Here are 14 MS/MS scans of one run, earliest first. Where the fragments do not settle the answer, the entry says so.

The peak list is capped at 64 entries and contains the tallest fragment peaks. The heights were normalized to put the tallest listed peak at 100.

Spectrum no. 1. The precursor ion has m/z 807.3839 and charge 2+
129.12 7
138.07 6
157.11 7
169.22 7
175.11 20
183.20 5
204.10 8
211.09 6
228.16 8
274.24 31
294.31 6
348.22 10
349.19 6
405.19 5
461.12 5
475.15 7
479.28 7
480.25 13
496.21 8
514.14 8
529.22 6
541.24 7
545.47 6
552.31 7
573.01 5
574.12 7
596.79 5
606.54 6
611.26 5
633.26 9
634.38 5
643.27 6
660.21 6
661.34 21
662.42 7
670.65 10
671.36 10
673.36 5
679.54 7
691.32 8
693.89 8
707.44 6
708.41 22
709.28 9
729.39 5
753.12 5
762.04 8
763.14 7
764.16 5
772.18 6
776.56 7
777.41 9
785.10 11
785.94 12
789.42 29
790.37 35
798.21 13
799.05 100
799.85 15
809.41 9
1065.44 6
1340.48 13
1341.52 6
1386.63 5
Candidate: RAPWC[+57.0215]HTTNSQ[+0.9840]VR (fairly high, 85%) / RAPWC[+57.0215]HTTN[+0.9840]SQVR (very low, 5%)
The peaks do not settle the modification site.
Explained intensity: 32%; Bonds covered: 6 of 12; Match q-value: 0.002; Observed mass: 1612.753 Da
Fragment ions (top candidate): 175.11 y1 +R, 274.24 y2 +V, 552.31 y9++, 1386.63 y11 +PW, 693.89 y11++, 729.39 y12++ +A, 228.16 b2 +RA, 671.36 b5 +PWC[+57.0215], 1340.48 b11, 157.11 y1-H2O, 789.42 y7-NH3, 211.09 b2-NH3, 790.37 b6-H2O, 129.12 a1, 643.27 a5, 798.21 precursor-H2O++, 1341.52 b11 isotope

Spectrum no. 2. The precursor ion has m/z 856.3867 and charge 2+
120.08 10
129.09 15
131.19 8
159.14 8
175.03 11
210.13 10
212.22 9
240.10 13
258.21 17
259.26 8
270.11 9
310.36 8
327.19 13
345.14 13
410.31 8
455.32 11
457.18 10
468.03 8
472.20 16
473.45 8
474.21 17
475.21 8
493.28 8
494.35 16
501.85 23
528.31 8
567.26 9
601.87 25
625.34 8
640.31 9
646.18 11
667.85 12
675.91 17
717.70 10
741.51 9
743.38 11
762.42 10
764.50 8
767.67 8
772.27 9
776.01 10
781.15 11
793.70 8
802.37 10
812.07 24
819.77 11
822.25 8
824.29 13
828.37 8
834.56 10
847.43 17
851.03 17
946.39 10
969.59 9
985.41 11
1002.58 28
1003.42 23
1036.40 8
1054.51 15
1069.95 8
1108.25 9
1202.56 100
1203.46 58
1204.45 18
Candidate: STSSFPCPAGHFNGFR (fairly high, 90%)
Explained intensity: 43%; Bonds covered: 7 of 15; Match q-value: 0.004; Observed mass: 1710.759 Da
Fragment ions: 175.03 y1 +R, 493.28 y4 +NGF, 640.31 y5 +F, 834.56 y7 +GH, 1002.58 y9 +PA, 501.85 y9++, 1202.56 y11 +PC, 601.87 y11++, 762.42 y14++ +SSF, 985.41 y9-NH3, 258.21 b3-H2O, 345.14 b4-H2O, 1054.51 b11-H2O, 847.43 precursor-H2O++, 120.08 immonium F, 1003.42 y9 isotope, 1203.46 y11 isotope

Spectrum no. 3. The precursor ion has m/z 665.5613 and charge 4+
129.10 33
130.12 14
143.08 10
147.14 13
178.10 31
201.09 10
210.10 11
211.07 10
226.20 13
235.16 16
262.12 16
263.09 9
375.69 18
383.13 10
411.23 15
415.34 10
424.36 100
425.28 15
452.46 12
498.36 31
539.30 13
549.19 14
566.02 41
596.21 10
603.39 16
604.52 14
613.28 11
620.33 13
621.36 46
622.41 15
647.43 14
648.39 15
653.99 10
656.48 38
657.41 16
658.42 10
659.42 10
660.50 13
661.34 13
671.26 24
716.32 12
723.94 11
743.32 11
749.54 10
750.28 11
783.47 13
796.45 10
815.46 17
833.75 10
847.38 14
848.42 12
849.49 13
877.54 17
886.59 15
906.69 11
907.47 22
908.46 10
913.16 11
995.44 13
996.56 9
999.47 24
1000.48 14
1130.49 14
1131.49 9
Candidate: LAKTYETTLEKCCAAADPHECYAK (fairly high, 90%)
Explained intensity: 24%; Bonds covered: 5 of 23; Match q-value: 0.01; Observed mass: 2658.216 Da
Fragment ions: 147.14 y1 +K, 613.28 y5, 750.28 y6 +H, 375.69 y6++, 847.38 y7 +P, 424.36 y7++, 749.54 y20+++, 129.10 y1-H2O, 201.09 y2-NH3, 596.21 y5-NH3, 849.49 b16++ or y23+++, 661.34 precursor-H2O++++

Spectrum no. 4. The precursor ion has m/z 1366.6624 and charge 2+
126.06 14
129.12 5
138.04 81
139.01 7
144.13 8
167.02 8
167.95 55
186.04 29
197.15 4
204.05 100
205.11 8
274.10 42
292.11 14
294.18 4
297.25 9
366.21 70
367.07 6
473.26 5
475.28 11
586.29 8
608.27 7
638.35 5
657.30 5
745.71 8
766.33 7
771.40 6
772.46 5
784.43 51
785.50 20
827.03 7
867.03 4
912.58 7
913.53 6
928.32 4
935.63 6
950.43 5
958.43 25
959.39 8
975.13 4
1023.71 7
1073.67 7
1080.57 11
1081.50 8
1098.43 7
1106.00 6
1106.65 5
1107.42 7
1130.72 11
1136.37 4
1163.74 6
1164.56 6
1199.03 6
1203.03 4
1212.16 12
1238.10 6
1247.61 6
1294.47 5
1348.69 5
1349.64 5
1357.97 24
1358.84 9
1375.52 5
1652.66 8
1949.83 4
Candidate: C[+57.0215]PFPSRPDN[+0.9840]GFVNYPAKPTLYYK (low, 55%) / something unlisted (low, 45%)
Observed mass: 2731.310 Da
Fragment ions: 473.26 y3 +YYK, 586.29 y4 +L, 784.43 y6 +PT, 912.58 y7 +K, 1080.57 y9 +PA, 1238.10 y21++, 1375.52 b12, 745.71 b13++ +N, 1652.66 b14 +Y, 1130.72 b20++, 1212.16 b21++ +Y, 129.12 y1-H2O, 292.11 y2-H2O, 766.33 y6-H2O, 1357.97 precursor-H2O++, 785.50 y6 isotope, 1081.50 y9 isotope

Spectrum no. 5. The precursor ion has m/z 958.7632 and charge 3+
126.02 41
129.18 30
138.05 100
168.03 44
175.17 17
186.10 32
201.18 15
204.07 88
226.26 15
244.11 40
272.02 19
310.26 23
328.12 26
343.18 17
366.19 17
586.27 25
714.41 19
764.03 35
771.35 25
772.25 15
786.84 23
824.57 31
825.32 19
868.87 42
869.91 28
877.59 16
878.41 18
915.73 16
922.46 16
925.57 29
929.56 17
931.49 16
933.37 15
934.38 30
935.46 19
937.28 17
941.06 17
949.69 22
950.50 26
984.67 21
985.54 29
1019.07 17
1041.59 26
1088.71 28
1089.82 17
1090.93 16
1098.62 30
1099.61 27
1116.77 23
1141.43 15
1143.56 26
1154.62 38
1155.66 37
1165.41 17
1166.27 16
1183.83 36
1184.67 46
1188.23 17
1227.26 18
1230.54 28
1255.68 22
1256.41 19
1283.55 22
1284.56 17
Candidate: no reliable match
Observed mass: 2873.268 Da

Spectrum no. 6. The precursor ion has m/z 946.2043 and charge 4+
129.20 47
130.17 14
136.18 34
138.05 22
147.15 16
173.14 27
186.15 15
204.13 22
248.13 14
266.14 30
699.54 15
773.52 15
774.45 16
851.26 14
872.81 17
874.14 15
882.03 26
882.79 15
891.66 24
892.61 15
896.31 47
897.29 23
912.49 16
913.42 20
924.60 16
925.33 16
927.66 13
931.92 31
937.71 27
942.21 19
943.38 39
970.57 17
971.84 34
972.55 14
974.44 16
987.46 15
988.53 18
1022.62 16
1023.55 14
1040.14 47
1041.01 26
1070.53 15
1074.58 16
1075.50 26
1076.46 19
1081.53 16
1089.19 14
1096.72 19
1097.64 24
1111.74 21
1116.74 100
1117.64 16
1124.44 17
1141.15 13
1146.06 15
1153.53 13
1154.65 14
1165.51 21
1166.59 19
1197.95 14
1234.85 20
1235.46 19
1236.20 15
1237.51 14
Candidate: SLGPNSC[+57.0215]SANGPGLYLIHGPN[+0.9840]LYC[+57.0215]YSDVEKLNAAK picked at isotope +1 (very low, 35%) / SLGPNSC[+57.0215]SAN[+0.9840]GPGLYLIHGPN[+0.9840]LYC[+57.0215]YSDVEKLNAAK (very low, 20%) / SLGPNSC[+57.0215]SAN[+0.9840]GPGLYLIHGPNLYC[+57.0215]YSDVEKLNAAK picked at isotope +1 (very low, 10%) / something unlisted (very low, 35%)
The 1 Da shift has two readings: isotope or deamidation.
Observed mass: 3780.788 Da (M+1 peak)
Fragment ions (top candidate): 147.15 y1 +K, 773.52 y7, 987.46 y9 +DV, 1074.58 y10 +S, 1237.51 y11 +Y, 699.54 y12++ +C[+57.0215], 943.38 y16++, 971.84 y17++ +G, 1040.14 y18++ +H, 1153.53 y20++ +LI, 1235.46 y21++ +Y, 931.92 y25+++, 1022.62 y28+++ +SAN, 129.20 y1-H2O, 1124.44 b12-H2O, 173.14 a2, 136.18 immonium Y

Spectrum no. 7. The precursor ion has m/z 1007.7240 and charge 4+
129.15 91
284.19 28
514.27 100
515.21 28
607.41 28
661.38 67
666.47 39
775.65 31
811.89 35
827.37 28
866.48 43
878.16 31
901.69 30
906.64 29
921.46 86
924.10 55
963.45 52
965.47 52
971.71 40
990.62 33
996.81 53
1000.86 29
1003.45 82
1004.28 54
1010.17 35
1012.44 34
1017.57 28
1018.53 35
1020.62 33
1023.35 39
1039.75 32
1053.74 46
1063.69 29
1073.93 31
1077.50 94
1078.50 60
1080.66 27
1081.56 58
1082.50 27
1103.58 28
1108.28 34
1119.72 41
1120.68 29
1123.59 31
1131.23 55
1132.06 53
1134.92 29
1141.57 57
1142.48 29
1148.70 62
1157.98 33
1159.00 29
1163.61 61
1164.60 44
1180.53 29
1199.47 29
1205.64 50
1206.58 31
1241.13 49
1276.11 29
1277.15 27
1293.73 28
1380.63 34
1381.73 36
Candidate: YFQC[+57.0215]NPEALSSEDGAHTLTC[+57.0215]ALMLLNTDLHGHNIGK (low, 45%) / something unlisted (low, 55%)
Observed mass: 4026.867 Da
Fragment ions: 990.62 y9, 1205.64 y11 +NT, 1180.53 y21++, 1123.59 b9, 1141.57 b20++, 129.15 y1-H2O, 607.41 y6-H2O, 1003.45 precursor-H2O++++, 1206.58 y11 isotope

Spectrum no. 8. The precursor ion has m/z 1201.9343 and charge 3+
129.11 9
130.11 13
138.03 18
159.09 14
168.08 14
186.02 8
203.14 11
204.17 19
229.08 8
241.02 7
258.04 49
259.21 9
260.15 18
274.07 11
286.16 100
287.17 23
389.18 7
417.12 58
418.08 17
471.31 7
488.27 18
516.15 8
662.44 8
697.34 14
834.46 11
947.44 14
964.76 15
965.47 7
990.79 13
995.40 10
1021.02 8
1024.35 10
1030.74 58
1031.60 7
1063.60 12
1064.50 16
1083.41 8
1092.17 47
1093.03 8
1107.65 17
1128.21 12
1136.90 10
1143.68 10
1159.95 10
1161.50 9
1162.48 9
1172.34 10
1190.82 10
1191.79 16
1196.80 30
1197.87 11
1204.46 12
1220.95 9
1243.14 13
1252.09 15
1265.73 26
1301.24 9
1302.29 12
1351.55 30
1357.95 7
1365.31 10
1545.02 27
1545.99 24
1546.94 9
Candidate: WVMVPMMSLHHLTIPYFRDEELSCTVVELK (fairly high, 90%)
Explained intensity: 40%; Bonds covered: 11 of 29; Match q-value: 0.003; Observed mass: 3602.781 Da
Fragment ions: 260.15 y2 +LK, 488.27 y4 +VE, 834.46 y14++, 964.76 y16++ +PY, 1021.02 y17++ +I, 1128.21 y19++ +LT, 1196.80 y20++ +H, 1365.31 y23++ +SLH, 1545.02 y26++ +PMM, 286.16 b2 +WV, 417.12 b3 +M, 516.15 b4 +V, 129.11 y1-H2O, 130.11 y1-NH3, 186.02 y3-H2O++, 471.31 y4-NH3, 258.04 a2, 159.09 immonium W, 418.08 b3 isotope

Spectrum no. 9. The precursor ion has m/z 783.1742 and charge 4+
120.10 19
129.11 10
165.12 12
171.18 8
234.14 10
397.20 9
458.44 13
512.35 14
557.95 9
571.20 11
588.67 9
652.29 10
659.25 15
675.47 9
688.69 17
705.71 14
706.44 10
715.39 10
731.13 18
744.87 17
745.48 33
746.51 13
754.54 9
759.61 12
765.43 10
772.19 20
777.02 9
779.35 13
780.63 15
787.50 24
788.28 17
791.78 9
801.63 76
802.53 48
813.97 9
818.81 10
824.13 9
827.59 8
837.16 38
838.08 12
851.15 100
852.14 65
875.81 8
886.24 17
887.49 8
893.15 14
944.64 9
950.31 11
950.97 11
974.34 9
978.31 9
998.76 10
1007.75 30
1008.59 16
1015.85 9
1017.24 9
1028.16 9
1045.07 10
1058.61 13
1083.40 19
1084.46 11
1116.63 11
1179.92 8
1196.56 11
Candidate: TIVRFNRPFLMIIVPTDTQ[+0.9840]NIFFMSK (low, 55%) / TIVRFNRPFLMIIVPTDTQN[+0.9840]IFFMSK (very low, 15%) / TIVRFNRPFLMIIVPTDTQNIFFMSK picked at isotope +1 (very low, 15%) / something unlisted (very low, 15%)
Observed mass: 3128.668 Da
Fragment ions (top candidate): 234.14 y2 +SK, 659.25 y5 +FFM, 772.19 y6 +I, 886.24 y7 +N, 715.39 y12++, 731.13 b6, 744.87 b12++, 801.63 b13++ +I, 851.15 b14++ +V, 950.31 b16++ +PT, 1007.75 b17++ +D, 1179.92 b20++ +TQ[+0.9840]N, 887.49 b7 or y22+++, 120.10 immonium F

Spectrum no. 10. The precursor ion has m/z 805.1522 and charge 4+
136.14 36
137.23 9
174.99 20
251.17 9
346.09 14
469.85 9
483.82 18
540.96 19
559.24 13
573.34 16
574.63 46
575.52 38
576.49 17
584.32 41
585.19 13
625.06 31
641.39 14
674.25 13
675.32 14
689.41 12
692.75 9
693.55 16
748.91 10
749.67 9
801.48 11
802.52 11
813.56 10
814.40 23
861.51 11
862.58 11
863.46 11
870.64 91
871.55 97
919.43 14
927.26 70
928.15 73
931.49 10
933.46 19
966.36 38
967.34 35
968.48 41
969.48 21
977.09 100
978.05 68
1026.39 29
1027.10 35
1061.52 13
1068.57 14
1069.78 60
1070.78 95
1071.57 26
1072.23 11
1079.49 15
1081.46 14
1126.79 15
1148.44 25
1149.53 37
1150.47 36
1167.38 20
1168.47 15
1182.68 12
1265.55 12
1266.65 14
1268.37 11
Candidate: unidentified
Observed mass: 3216.580 Da

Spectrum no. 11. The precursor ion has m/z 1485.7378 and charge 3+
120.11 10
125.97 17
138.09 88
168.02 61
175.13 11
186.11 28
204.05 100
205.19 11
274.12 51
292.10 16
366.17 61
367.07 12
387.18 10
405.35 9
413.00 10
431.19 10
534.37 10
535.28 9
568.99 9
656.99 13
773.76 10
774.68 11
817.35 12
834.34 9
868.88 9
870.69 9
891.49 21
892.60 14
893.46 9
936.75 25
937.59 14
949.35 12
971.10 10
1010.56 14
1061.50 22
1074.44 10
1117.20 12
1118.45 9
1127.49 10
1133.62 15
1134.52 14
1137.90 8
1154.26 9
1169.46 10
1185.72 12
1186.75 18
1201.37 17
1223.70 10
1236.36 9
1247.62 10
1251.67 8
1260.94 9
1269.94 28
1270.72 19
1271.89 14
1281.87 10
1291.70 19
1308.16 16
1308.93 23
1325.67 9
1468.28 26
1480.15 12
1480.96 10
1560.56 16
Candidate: AGFEWNEDGAGTTPSPGLQPAHLTFPLDYHLNQ[+0.9840]PFIFVLR picked at isotope +1 (low, 55%) / AGFEWNEDGAGTTPSPGLQ[+0.9840]PAHLTFPLDYHLNQPFIFVLR picked at isotope +1 (very low, 15%) / something unlisted (very low, 30%)
Observed mass: 4454.192 Da (M+1 peak)
Fragment ions (top candidate): 175.13 y1 +R, 387.18 y3 +VL, 534.37 y4 +F, 891.49 y7 +PFI, 1247.62 y10 +LNQ[+0.9840], 774.68 y12++ +YH, 1010.56 y16++, 1468.28 y25++, 1169.46 y32+++, 834.34 b7, 949.35 b8 +D, 1291.70 b25++, 817.35 b7-NH3, 1269.94 y21++ or b35+++, 120.11 immonium F, 892.60 y7 isotope

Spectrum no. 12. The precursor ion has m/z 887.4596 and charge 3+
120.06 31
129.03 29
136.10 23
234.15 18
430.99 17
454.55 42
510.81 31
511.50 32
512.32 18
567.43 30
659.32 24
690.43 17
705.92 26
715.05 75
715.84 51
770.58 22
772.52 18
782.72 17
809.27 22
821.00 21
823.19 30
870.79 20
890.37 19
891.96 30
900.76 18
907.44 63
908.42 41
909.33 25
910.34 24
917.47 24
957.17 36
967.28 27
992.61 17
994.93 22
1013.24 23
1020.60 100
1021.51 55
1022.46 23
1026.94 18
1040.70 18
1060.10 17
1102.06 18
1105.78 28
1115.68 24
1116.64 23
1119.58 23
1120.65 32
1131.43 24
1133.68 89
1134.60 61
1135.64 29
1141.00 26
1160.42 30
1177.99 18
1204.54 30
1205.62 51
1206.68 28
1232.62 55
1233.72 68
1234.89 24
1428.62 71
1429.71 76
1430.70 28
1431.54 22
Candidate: FN[+0.9840]RPFLMIIVPTDTQNIFFMSK (medium, 80%) / something unlisted (very low, 20%)
Observed mass: 2659.357 Da
Fragment ions: 234.15 y2 +SK, 659.32 y5 +FFM, 772.52 y6 +I, 1428.62 y12, 715.05 y12++, 821.00 y14++ +IV, 907.44 b7, 454.55 b7++, 1020.60 b8 +I, 510.81 b8++, 1133.68 b9 +I, 567.43 b9++, 1232.62 b10 +V, 129.03 y1-H2O, 705.92 y12-H2O++, 890.37 b7-NH3, 992.61 b17-H2O++ or a8, 1115.68 y9 or b9-H2O, 120.06 immonium F, 908.42 b7 isotope, 1021.51 b8 isotope, 1134.60 b9 isotope, 1429.71 y12 isotope

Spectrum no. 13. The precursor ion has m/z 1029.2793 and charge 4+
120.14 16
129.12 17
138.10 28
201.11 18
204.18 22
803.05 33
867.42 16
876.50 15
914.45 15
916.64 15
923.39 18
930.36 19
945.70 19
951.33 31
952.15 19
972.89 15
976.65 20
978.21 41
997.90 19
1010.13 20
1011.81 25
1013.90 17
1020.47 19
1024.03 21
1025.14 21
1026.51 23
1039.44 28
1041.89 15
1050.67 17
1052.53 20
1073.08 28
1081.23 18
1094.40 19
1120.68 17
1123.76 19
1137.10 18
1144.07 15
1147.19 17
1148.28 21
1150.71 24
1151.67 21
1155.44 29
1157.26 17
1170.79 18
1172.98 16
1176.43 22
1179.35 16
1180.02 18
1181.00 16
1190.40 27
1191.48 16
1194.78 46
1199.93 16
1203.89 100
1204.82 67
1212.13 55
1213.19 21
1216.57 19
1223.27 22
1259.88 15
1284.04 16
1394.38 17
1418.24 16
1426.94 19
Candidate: none found
Observed mass: 4113.088 Da

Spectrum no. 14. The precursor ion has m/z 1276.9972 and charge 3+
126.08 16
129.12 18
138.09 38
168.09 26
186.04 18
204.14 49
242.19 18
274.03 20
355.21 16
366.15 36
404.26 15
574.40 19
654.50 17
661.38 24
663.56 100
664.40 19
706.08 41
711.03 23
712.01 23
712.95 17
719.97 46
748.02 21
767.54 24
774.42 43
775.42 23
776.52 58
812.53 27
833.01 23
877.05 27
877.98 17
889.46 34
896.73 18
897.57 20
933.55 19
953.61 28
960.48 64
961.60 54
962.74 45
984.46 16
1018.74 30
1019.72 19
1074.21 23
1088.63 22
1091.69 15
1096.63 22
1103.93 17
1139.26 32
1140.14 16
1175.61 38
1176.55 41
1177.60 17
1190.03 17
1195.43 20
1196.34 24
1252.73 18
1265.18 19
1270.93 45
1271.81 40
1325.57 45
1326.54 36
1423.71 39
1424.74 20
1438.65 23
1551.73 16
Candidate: FSISRDYNLNDILLQLGIEEAFTSKADLSGITGAR picked at isotope +1 (medium, 75%) / FSISRDYNLNDILLQ[+0.9840]LGIEEAFTSKADLSGITGAR (very low, 15%)
The 1 Da shift has two readings: isotope or deamidation.
Observed mass: 3827.970 Da (M+1 peak)
Fragment ions (top candidate): 404.26 y4, 574.40 y6 +GI, 661.38 y7 +S, 774.42 y8 +L, 889.46 y9 +D, 960.48 y10 +A, 1088.63 y11 +K, 1175.61 y12 +S, 1423.71 y14 +FT, 748.02 y15++ +A, 812.53 y16++ +E, 877.05 y17++ +E, 933.55 y18++ +I, 1018.74 y20++ +LG, 1139.26 y22++ +LQ, 1096.63 b9, 1325.57 b11 +ND, 663.56 b11++, 1438.65 b12 +I, 719.97 b12++, 1551.73 b13 +L, 776.52 b13++, 833.01 b14++ +L, 953.61 b16++ or y19-NH3++, 1270.93 precursor-H2O+++, 775.42 y8 isotope, 1326.54 b11 isotope, 1424.74 y14 isotope

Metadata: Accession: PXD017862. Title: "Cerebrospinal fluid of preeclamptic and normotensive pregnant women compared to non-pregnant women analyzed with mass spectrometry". The sample analysed here came from Homo sapiens. Experimental condition: material: cerebrospinal fluid; clinical group: non-pregnant. Proteins were digested with trypsin. MS/MS on Orbitrap Fusion Lumos, fragmentation by HCD. Fragment m/z values are accurate only to about 0.5.